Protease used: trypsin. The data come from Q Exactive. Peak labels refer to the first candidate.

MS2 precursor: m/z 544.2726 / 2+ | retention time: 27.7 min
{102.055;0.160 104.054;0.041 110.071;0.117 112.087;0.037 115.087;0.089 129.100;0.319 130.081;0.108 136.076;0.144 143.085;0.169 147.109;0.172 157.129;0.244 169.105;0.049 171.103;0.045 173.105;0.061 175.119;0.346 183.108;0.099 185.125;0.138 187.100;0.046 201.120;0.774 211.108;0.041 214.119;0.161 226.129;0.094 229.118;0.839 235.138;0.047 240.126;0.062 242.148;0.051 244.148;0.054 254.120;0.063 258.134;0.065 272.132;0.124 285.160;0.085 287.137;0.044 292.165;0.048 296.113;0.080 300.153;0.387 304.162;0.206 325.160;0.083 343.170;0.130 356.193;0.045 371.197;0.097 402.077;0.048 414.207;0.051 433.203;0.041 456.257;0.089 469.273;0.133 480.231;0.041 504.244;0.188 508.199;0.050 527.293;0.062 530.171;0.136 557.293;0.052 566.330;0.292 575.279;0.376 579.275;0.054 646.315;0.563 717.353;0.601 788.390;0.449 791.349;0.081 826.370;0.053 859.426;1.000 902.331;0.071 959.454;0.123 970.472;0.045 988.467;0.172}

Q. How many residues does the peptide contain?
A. 11 amino acid residues.

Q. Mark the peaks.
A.
  859.43 y9
  229.12 b2
  717.35 y7
  646.32 y6
  788.39 y8
  300.15 b3
  575.28 y5
  175.12 y1
  304.16 y2
  504.24 y4
  988.47 y10
  214.12 int. AAA
  102.06 Imm-E
  371.20 b4
  287.14 y2-NH3
  211.11 b2-H2O
  433.20 y3
  112.09 Imm-R-NH3

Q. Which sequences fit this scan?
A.
- VEAAAAAAEER (secure, 99%)

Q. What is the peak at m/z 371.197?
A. The annotation at m/z 371.197 is b4, which stands for the first 4 residues (VEAA), charge 1+.

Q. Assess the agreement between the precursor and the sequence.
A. +0.1 ppm, based on a calculated m/z of 544.2726.